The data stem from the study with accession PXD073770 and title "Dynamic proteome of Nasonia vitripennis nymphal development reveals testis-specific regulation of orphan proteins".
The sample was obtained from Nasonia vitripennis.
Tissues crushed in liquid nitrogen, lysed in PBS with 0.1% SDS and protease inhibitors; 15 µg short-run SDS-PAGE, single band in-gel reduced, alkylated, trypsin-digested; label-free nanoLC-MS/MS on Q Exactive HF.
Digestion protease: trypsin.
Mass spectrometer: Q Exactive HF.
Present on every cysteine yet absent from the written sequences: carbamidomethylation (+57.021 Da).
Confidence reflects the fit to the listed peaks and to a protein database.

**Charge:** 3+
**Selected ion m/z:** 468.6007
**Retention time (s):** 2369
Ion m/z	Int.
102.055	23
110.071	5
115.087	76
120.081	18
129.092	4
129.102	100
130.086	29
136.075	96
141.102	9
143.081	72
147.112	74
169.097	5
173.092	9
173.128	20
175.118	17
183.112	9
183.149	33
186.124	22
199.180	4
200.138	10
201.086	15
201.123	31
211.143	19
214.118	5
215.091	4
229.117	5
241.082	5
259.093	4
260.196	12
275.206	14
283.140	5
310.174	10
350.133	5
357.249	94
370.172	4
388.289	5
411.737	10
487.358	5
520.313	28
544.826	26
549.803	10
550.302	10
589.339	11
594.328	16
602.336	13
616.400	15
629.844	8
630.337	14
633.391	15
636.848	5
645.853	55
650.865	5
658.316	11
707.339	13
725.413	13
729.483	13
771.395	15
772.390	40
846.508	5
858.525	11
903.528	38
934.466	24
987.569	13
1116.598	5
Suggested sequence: ISDGKGNVLYPIK (confidence 0.99)
Modified residues: none; Precursor error: -1.2 ppm; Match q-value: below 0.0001; From protein: T-complex protein 1 subunit alpha (100115577, A0A7M7G490); Residues: 184-196; Organism: Nasonia vitripennis; Residues whose order the peaks leave open: G4-K5, N7-V8
Annotated peaks: 129.102 y1-H2O | 130.086 y1-NH3 | 136.075 imm Y | 147.112 y1 | 173.128 a2 | 183.112 b2-H2O | 183.149 PI-CO internal | 186.124 GK internal | 201.123 b2 | 211.143 PI internal | 260.196 y2 | 357.249 y3 | 520.313 y4 | 544.826 y10++ | 602.336 y11++ | 633.391 y5 | 636.848 y12-H2O++ | 645.853 y12++ | 771.395 b8 | 846.508 y7 | 903.528 y8
Further peaks fit a co-eluting peptide: AAAAEEEIEVLKK/3 at m/z 467.59, with 143.081 b2 | 214.118 b3 | 275.206 y2 | 388.289 y3 | 487.358 y4 | 616.400 y5 | 729.483 y6 | 858.525 y7 | 987.569 y8